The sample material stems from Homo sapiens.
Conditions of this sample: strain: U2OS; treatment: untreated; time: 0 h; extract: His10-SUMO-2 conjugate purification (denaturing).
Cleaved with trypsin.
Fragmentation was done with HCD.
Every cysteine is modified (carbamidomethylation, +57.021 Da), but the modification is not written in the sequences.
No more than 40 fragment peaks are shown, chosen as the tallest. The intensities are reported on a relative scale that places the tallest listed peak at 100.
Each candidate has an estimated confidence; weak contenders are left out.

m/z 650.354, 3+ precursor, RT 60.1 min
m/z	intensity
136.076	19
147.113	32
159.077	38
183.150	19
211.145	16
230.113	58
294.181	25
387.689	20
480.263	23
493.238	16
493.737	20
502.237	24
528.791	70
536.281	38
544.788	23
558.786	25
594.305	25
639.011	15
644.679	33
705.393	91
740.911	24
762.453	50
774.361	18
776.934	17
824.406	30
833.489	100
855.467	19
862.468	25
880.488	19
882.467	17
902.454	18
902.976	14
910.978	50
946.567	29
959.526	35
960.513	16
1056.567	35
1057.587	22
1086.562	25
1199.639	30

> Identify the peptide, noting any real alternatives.
KGTSREDQTLALLNQFK
Reliability: secure
Next best: none

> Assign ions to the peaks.
y1+ (147.113), internal GT (159.077), internal QT (230.113), y2+ (294.181), b7++ (387.689), b9-H2O++ (493.238), b9-NH3++ (493.737), b9++ (502.237), y4+ (536.281), b10++ (558.786), b11++ (594.305), precursor-NH3+++ (644.679), y6+ (762.453), y7+ (833.489), y15++ (882.467), y16-NH3++ (902.454), y16++ (910.978), y8+ (946.567)

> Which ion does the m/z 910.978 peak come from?
The peak at m/z 910.978 is assigned to y16++, which represents the last 16 residues (GTSREDQTLALLNQFK), charge 2+.

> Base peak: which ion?
At m/z 833.489 the ion is y7+, which denotes the last 7 residues (ALLNQFK), charge 1+.

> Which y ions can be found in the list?
y1, y2, y4, y6, y7, y8, y15 and y16.

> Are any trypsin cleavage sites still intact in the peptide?
Yes: after K1 and R5 (2 in all).